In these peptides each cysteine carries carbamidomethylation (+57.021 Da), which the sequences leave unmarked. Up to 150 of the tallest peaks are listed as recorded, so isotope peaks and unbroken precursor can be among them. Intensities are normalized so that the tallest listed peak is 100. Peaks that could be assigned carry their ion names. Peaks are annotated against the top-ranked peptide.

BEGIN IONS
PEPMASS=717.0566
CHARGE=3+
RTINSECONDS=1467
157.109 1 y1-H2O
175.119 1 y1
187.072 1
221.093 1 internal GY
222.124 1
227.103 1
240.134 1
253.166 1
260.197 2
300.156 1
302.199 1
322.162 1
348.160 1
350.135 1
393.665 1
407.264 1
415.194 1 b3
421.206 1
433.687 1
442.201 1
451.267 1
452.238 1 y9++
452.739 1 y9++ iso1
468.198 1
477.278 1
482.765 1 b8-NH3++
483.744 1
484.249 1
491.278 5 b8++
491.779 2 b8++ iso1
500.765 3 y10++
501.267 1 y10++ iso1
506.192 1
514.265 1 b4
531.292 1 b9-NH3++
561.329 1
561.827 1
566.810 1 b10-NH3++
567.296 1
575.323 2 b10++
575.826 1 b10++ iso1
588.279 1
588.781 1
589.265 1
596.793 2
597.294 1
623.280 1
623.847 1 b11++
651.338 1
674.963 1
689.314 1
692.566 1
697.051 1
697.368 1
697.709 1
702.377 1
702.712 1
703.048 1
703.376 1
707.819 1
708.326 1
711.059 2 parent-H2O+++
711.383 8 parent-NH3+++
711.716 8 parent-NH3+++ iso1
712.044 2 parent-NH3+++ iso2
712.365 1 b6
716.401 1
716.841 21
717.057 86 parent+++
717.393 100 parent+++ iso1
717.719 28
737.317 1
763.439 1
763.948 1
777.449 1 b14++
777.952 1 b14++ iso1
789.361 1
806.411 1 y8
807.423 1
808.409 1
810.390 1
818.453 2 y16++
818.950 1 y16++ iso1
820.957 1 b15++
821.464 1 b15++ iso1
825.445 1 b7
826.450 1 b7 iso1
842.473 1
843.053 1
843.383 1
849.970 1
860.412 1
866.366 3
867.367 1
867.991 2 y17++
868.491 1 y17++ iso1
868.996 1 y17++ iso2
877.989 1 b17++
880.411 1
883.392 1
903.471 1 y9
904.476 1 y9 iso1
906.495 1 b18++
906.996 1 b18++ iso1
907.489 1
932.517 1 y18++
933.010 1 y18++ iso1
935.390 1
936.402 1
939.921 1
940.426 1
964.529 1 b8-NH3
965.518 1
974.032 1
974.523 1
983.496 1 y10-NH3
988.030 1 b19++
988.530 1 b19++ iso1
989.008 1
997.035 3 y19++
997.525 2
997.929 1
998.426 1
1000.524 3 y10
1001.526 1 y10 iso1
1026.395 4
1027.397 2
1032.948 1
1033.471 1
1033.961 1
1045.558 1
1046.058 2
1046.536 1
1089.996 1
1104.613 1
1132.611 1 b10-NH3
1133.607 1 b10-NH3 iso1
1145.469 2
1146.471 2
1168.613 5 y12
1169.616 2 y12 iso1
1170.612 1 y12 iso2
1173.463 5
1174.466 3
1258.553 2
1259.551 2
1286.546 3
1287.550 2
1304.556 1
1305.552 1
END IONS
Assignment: REEVPTLRPAPPPISGGGYR (confidence 99%)
Formula: C95H153N29O28; Share of listed intensity explained: 67%; Cleavages seen: 15 of 19; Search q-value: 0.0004; Observed mass: 2148.148 Da

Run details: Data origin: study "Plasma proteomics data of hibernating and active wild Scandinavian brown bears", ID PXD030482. This sample is of Ursus arctos arctos origin. Plasma proteomics of wild subadult Scandinavian brown bears sampled during hibernation (winter) and in the active state (summer). Paired winter and summer samples from the same bears allow identification of proteins linked to hibernation physiology. Experimental condition: material: blood plasma (EDTA); extract: 50K MWCO filter permeate. Protease: trypsin. The mass spectrometer used was Q Exactive HF, with HCD as the fragmentation method.